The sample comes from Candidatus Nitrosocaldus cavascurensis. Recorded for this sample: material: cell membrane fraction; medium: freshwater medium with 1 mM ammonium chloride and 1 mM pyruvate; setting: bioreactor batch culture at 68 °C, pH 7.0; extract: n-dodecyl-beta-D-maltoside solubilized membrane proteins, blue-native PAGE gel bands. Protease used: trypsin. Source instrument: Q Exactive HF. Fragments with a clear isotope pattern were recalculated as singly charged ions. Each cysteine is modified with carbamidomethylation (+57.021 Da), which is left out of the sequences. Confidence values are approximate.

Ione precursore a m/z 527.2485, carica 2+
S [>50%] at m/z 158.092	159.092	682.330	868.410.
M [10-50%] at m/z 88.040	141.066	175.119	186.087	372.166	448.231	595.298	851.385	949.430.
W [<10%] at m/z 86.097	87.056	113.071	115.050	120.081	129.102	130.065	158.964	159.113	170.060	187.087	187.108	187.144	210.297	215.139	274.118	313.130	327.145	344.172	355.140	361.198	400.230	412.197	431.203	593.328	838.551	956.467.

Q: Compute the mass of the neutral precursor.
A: 1052.482 Da, found by subtracting 1.00728 from the m/z and multiplying the difference by 2.

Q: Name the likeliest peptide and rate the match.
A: NAWSFSWR
Est. probability: 99%

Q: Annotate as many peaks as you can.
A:
y1 175.119
y2 361.198
y3 448.231
y4 595.298
y5 682.330
y6 868.410
b2 186.087
b3 372.166
y3-NH3 431.203
y6-NH3 851.385
b3-NH3 355.140
a1 87.056
a2 158.092
a3 344.172
internal WS 274.118
Imm-F 120.081
Imm-W 159.092

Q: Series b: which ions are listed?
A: b2 and b3.

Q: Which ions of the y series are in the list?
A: y1, y2, y3, y4, y5 and y6.

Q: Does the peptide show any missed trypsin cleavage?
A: None present.

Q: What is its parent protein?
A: ABC-type nitrate/sulfonate/bicarbonate transport system, permease component (NCAV_1334, A0A2K5AS71), residues 182 to 189.